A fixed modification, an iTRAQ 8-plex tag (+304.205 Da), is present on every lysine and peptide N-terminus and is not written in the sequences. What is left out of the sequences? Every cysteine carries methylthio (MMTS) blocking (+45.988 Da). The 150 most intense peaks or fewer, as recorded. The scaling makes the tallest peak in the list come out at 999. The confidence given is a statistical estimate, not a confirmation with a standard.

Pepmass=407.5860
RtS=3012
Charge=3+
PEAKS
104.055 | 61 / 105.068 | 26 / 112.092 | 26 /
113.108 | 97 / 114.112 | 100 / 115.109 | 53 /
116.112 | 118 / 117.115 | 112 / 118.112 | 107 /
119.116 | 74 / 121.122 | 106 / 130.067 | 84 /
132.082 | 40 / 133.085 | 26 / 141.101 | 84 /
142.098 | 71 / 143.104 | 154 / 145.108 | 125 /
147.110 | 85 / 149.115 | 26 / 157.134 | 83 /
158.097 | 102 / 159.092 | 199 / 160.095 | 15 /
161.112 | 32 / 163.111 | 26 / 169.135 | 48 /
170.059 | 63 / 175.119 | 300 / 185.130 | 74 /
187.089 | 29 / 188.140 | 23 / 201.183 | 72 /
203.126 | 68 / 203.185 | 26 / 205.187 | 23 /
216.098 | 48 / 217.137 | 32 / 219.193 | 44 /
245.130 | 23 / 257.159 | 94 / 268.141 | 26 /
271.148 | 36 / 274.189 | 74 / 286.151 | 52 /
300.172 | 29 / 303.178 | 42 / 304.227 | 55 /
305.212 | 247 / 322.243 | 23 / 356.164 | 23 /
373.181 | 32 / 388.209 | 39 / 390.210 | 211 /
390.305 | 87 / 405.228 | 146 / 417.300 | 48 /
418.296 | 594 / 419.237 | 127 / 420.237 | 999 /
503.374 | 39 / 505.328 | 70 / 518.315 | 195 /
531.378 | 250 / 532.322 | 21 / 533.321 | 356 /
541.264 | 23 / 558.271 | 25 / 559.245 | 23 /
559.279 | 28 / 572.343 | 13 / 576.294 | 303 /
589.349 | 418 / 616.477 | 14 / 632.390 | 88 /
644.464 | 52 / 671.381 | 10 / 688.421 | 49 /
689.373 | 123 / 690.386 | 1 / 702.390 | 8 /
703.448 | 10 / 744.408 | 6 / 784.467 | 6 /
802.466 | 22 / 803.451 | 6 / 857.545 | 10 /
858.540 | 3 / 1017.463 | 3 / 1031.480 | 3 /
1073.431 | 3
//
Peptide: DIVALMVR
Assignment confidence: fairly confident
Modified residues: only the fixed ones
Molecular formula: C47[13C]7H97N14[15N]O14S
Precursor mass error: +7.9 ppm
Share of listed intensity explained: 51%
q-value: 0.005
From protein: DNA topoisomerase 2-alpha (TOP2A, P11388)
Location: 234-241
Taxon: Homo sapiens
Measured neutral mass: 1219.736 Da
Residues the ladder does not order: none
Peaks accounted for:
| m/z | ion |
|---|---|
| 175.119 | y1 |
| 274.189 | y2 |
| 405.228 | y3 |
| 518.315 | y4 |
| 589.349 | y5 |
| 688.421 | y6 |
| 420.237 | b1 |
| 533.321 | b2 |
| 632.390 | b3 |
| 257.159 | y2-17 |
| 388.209 | y3-17 |
| 671.381 | y6-17 |
| 784.467 | y7-17 |
| 505.328 | a2 |
| 157.134 | int AL-28 |
| 185.130 | int AL |
| 217.137 | int LM-28 |
| 245.130 | int LM |
| 104.055 | M immonium |
| 305.212 | cleaved tag |
| 113.108 | reporter ion |
| 114.112 | reporter ion |
| 115.109 | reporter ion |
| 116.112 | reporter ion |
| 117.115 | reporter ion |
| 118.112 | reporter ion |
| 119.116 | reporter ion |
| 121.122 | reporter ion |

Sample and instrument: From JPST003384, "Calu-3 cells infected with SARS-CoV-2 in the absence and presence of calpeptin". Species of origin: Homo sapiens. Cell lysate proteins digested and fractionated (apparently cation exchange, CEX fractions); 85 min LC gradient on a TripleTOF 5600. Conditions of this sample: strain: Calu-3; material: cells. Enzyme: trypsin. Acquired on TripleTOF 5600.